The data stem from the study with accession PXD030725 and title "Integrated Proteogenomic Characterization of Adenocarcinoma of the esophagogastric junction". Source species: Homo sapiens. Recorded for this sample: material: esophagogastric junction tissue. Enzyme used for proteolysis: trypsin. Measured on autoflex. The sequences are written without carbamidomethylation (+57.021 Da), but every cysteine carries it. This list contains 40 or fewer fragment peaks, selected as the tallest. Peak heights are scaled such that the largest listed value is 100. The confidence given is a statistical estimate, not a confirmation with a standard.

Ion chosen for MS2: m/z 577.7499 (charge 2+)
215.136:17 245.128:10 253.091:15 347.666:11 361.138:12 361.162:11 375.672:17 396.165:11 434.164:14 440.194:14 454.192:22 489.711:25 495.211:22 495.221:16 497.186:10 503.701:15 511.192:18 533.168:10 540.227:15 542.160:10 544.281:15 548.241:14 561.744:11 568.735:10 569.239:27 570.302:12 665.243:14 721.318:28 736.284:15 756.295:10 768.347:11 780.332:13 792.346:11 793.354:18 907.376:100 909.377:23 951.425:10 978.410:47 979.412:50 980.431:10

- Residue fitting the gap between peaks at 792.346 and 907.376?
  The two peaks differ by 115.030; this matches aspartate (D), residue mass 115.027.

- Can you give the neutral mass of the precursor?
  1153.485 Da, i.e. (m/z − 1.00728) × 2.

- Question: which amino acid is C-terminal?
  Glycine [G].

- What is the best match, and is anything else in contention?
  1) LEHDPEADATG | 0.99

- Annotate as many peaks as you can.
  a2+	215.136
internal HD	253.091
b6++	361.162
b8++	454.192
b9++	489.711
b4+	495.221
b10++	540.227
parent-H2O++	568.735
parent-NH3++	569.239
b6+	721.318
b7+	792.346
b8+	907.376
b9+	978.410
b9+ iso1	979.412

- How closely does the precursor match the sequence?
  The computed m/z is 577.7516; the error is therefore -3.0 ppm.

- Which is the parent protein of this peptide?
  Isoform 2 of Endoplasmic reticulum aminopeptidase 1 (ERAP1, Q9NZ08-2), residues 938 to 948.

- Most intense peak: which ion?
  m/z 907.376: b8+, the first 8 residues (LEHDPEAD), charge 1+.

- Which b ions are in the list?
  b4, b6, b7, b8, b9 and b10.